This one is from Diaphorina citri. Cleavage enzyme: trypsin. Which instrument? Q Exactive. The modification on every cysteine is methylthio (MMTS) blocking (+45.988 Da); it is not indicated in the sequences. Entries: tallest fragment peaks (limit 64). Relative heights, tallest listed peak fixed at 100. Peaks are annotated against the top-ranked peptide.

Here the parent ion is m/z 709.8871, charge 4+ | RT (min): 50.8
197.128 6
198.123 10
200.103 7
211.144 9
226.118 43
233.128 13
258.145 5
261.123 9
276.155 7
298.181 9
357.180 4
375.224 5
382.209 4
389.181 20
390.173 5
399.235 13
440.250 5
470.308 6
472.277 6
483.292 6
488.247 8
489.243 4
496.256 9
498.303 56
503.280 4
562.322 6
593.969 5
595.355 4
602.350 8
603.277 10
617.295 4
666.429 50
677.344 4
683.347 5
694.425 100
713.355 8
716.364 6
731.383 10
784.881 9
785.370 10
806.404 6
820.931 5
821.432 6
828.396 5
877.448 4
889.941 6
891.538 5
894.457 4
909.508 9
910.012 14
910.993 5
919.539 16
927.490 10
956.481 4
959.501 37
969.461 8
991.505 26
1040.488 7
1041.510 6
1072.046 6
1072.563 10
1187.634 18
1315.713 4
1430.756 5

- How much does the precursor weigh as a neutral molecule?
  The neutral mass is 2835.519 Da, from (m/z − 1.00728) × 4.

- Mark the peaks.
  y2 +EK	276.155
y3 +V	375.224
y4 +Q	503.280
y5 +V	602.350
y6 +E	731.383
y7 +Y	894.457
y8 +P	991.505
y8++	496.256
y10 +PV	1187.634
y11 +K	1315.713
y12 +D	1430.756
y16++	959.501
y18++ +PQ	1072.046
b3 +RIE	399.235
b4 +V	498.303
b5 +P	595.355
b5++	298.181
b6 +V	694.425
b8 +PQ	919.539
b21+++	821.432
y2-H2O	258.145
y9-H2O	1072.563
y14-NH3++	820.931
b3-NH3	382.209
a4	470.308
a6	666.429
a8	891.538
internal VP	197.128
internal PQ-CO	198.123
internal PQ	226.118
internal PY-CO	233.128
internal PY	261.123
internal QPY	389.181
internal VDKP	440.250
internal PYQV	488.247
internal PYQVD	603.277
internal PYEVQ	617.295
internal PYEVQV	716.364

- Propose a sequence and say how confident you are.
  RIEVPVPQPYQVDKPVPYEVQVEK
Confidence in the match: very high, 99%
Competing matches: n/a

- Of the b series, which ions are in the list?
  b3, b4, b5, b6, b8 and b21.